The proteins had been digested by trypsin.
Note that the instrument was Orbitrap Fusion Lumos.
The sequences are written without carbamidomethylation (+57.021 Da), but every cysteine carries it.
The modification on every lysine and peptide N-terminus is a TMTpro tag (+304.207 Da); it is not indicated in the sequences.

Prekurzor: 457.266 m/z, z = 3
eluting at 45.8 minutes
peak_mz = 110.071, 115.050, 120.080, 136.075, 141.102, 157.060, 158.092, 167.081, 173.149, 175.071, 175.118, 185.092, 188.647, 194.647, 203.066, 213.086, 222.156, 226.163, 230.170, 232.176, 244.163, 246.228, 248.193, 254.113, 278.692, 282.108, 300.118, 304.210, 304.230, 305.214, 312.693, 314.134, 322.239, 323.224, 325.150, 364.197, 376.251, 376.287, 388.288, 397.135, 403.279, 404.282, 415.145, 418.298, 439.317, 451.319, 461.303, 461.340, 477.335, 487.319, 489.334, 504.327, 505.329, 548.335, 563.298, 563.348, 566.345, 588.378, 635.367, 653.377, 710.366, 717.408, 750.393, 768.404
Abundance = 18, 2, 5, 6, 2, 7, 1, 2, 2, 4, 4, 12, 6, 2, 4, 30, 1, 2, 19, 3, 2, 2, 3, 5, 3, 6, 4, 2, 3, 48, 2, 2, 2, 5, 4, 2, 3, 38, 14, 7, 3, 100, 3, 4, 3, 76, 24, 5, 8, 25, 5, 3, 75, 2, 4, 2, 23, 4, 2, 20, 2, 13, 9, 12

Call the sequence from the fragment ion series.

The precursor appears at m/z 457.266 with charge 3+; its neutral mass is 1368.776 Da.

y ions: C-terminus first, starting mass water plus a proton (19.018):
y1 451.319: +432.301 = K(+304.21)
y2 566.345: +115.026 = D
y3 653.377: +87.032 = S
y4 768.404: +115.027 = D
Last y ion to MH+: 601.38 = unidentified residues

From the N-terminus, the b series, with one proton (1.007) as its origin:
b1 404.282: +403.275 = V with the terminal +304.21
b2 505.329: +101.047 = T
b4 717.408: +212.079 = perhaps D + P (order unknown)
Taking water and the last b ion from MH+ leaves 634.36 = unidentified residues

Between the cleavages of b 505.329 and y 768.404, by the precursor mass: 97.06 = P

The matching sequence is VTPDSDK, which has a calculated mass of 1368.775 Da.

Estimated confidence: confident
Peak identities: 404.282: b1+ | 451.319: y1+ | 505.329: b2+ | 305.214: whole tag | 376.287: a1+ | 213.086: internal-PD | 487.319: b2-H2O+ | 566.345: y2+ | 653.377: y3+ | 717.408: b4+ | 768.404: y4+ | 185.092: internal-PD-CO | 750.393: y4-H2O+ | 477.335: a2+ | 282.108: internal-PDS-H2O | 300.118: internal-PDS | 175.071: internal-DS-CO | 203.066: internal-DS | 415.145: internal-PDSD | 635.367: y3-H2O+ | 314.134: internal-TPD | 548.335: y2-H2O+ | 226.163: y1++